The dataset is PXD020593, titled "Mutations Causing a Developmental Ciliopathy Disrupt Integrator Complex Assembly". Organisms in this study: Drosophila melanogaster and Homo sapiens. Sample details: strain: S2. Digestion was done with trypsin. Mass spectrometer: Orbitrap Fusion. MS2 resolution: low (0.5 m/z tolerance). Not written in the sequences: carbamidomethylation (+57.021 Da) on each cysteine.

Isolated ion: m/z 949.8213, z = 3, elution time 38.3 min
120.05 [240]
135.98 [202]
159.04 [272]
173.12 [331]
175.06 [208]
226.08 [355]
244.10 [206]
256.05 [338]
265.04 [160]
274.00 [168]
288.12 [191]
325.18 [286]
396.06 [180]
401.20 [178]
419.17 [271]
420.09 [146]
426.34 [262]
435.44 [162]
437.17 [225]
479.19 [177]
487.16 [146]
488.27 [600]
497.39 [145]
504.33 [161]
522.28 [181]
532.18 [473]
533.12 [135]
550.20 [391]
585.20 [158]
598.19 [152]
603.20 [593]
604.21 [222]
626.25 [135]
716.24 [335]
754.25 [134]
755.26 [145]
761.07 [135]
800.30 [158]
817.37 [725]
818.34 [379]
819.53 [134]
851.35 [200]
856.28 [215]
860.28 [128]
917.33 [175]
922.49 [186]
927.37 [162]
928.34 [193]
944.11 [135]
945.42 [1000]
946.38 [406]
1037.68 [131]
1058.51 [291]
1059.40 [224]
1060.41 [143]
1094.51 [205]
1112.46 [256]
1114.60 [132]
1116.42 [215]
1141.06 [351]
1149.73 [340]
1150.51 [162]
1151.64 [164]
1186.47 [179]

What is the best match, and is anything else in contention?
TATYLPQVATEQGWDQLQTIDSLLR, confident

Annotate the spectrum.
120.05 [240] unknown
135.98 [202] immonium Y
159.04 [272] immonium W
173.12 [331] b2
175.06 [208] y1
226.08 [355] unknown
244.10 [206] unknown
256.05 [338] b3-H2O
265.04 [160] unknown
274.00 [168] b3
288.12 [191] y2
325.18 [286] unknown
396.06 [180] unknown
401.20 [178] y3
419.17 [271] b4-H2O
420.09 [146] unknown
426.34 [262] unknown
435.44 [162] unknown
437.17 [225] b4
479.19 [177] unknown
487.16 [146] unknown
488.27 [600] y4
497.39 [145] unknown
504.33 [161] unknown
522.28 [181] unknown
532.18 [473] b5-H2O
533.12 [135] b5-H2O iso1
550.20 [391] b5
585.20 [158] y5-H2O
598.19 [152] unknown
603.20 [593] y5
604.21 [222] y5 iso1
626.25 [135] unknown
716.24 [335] y6
754.25 [134] unknown
755.26 [145] unknown
761.07 [135] unknown
800.30 [158] unknown
817.37 [725] y7
818.34 [379] y7 iso1
819.53 [134] unknown
851.35 [200] unknown
856.28 [215] b8-H2O
860.28 [128] unknown
917.33 [175] unknown
922.49 [186] unknown
927.37 [162] b9-H2O or y8-H2O
928.34 [193] b9-NH3 or y8-NH3
944.11 [135] unknown
945.42 [1000] y8 or b9
946.38 [406] unknown
1037.68 [131] unknown
1058.51 [291] y9
1059.40 [224] y9 iso1
1060.41 [143] unknown
1094.51 [205] unknown
1112.46 [256] unknown
1114.60 [132] unknown
1116.42 [215] unknown
1141.06 [351] unknown
1149.73 [340] y20²⁺
1150.51 [162] unknown
1151.64 [164] unknown
1186.47 [179] y10

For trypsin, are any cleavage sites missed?
The peptide contains none.

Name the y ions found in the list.
y1, y2, y3, y4, y5, y6, y7, y9, y10 and y20.

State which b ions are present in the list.
b2, b3, b4 and b5.

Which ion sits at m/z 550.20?
That's b5 at m/z 550.20, in other words the first 5 residues (TATYL), charge 1+.